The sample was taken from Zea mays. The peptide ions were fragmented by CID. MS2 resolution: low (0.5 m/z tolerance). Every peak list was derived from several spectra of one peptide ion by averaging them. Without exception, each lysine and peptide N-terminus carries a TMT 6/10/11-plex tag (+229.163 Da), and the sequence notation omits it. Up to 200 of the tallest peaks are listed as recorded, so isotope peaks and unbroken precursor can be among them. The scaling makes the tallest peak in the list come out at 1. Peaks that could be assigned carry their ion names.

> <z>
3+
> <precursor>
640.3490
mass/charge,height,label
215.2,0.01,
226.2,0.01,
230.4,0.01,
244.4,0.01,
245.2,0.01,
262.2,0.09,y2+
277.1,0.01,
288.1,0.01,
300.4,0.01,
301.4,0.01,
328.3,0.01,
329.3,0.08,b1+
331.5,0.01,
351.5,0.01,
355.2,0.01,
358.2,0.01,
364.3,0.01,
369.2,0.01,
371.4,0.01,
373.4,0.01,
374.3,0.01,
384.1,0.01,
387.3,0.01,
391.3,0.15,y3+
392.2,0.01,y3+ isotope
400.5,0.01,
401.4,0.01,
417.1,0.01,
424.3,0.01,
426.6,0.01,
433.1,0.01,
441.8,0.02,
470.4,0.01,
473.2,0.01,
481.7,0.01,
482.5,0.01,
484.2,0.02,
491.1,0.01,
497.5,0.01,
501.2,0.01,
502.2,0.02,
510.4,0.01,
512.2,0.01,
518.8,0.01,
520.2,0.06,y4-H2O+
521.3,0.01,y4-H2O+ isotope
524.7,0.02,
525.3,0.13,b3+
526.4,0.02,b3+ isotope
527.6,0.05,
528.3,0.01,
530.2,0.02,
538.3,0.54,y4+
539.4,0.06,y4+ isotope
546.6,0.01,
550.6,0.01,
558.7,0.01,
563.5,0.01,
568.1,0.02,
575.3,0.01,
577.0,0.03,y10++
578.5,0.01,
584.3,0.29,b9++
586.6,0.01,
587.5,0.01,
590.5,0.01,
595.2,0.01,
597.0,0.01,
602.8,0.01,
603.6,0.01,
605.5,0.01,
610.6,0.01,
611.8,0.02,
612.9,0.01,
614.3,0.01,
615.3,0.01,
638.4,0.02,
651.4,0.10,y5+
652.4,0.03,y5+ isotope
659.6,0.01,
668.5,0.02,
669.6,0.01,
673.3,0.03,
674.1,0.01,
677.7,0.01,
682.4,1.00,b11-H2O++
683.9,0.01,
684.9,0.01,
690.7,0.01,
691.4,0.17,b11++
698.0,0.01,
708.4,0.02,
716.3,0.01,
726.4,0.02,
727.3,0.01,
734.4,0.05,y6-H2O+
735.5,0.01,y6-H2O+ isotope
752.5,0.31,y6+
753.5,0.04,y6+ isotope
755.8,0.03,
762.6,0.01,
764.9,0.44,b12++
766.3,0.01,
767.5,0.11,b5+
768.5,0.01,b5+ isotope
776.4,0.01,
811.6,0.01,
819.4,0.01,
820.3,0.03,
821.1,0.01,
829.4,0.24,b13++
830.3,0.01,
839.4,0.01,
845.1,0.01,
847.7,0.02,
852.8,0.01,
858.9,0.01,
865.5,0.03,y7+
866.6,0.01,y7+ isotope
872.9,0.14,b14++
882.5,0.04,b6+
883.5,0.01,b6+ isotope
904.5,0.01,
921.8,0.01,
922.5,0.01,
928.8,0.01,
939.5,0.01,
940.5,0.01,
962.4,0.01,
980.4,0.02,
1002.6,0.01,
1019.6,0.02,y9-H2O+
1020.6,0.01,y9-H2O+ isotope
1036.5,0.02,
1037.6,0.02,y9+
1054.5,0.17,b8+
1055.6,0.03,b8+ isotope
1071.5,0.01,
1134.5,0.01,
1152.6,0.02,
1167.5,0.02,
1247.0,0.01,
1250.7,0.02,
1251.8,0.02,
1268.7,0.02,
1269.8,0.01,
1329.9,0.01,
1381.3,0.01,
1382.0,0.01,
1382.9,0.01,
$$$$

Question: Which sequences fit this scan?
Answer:
1. VPVLEDGDLTLFESR (confidence 0.99)